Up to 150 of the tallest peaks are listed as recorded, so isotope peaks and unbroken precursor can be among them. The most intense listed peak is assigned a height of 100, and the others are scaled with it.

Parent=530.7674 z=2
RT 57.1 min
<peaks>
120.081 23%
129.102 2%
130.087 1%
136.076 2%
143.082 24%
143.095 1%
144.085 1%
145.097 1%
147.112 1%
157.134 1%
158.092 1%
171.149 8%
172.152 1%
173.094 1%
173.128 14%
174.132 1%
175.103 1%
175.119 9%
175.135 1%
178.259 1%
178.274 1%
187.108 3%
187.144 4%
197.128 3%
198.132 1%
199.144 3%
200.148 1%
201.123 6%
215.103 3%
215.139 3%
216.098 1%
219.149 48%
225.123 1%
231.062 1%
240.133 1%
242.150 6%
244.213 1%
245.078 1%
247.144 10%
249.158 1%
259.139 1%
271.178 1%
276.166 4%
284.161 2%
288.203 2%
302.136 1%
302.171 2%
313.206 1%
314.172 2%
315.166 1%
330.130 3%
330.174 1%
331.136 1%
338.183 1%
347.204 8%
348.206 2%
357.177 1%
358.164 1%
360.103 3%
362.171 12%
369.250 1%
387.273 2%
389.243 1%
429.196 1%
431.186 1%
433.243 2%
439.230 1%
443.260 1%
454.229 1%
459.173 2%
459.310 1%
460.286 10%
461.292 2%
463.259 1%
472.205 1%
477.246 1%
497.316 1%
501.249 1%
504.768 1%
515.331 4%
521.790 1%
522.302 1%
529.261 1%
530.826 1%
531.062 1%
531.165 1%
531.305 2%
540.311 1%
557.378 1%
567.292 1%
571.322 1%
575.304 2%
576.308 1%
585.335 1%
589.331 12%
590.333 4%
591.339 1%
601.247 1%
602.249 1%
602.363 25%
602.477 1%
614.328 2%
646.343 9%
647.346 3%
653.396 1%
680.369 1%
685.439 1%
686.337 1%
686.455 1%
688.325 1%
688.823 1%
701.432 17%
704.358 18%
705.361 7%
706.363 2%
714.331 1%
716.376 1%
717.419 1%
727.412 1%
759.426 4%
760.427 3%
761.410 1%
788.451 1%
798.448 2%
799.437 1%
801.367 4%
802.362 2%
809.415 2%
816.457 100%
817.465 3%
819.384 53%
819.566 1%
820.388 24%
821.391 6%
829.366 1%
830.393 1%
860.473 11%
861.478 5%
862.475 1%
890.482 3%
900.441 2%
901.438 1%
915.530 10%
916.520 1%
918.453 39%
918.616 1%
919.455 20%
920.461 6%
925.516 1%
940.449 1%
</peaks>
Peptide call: [+43.0058]-VVDDELATR (favoured, 75%)
Fragment ions: y7 819.38, y8 918.45, y7 isotope 820.39, b1 143.08, y8 isotope 919.46, y6 704.36, y5 589.33, y4 460.29, y1 175.12, y3 347.20, y6 isotope 705.36, y8 2nd isotope 920.46, b2 242.15, y7 2nd isotope 821.39, y2 276.17, y5 isotope 590.33, y7-H2O 801.37, internal VDD 330.13, internal DDE 360.10, y4 isotope 461.29, y8-H2O 900.44, internal VDDE 459.17, internal ELA 314.17, y3 isotope 348.21, y6 2nd isotope 706.36, b1 isotope 144.09, y8-H2O isotope 901.44, b5 601.25, y2-NH3 259.14, b4 472.21, y3-NH3 330.17, y5-H2O 571.32, y4-NH3 443.26, y5 2nd isotope 591.34, b3 357.18, internal VDD isotope 331.14, b5 isotope 602.25, internal DELA 429.20, a6 686.34, y1-NH3 158.09, internal DEL 358.16, b6 714.33

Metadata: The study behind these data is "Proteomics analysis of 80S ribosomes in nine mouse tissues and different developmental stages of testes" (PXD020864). The biological material was derived from Mus musculus. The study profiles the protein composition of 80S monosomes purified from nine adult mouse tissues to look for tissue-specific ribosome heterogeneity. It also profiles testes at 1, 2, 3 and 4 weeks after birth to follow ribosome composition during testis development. Sample details: material: kidney; time: adult; extract: 80S ribosome (monosome) proteins. The proteins underwent trypsin digestion. Spectra were recorded on Orbitrap Fusion Lumos using HCD fragmentation.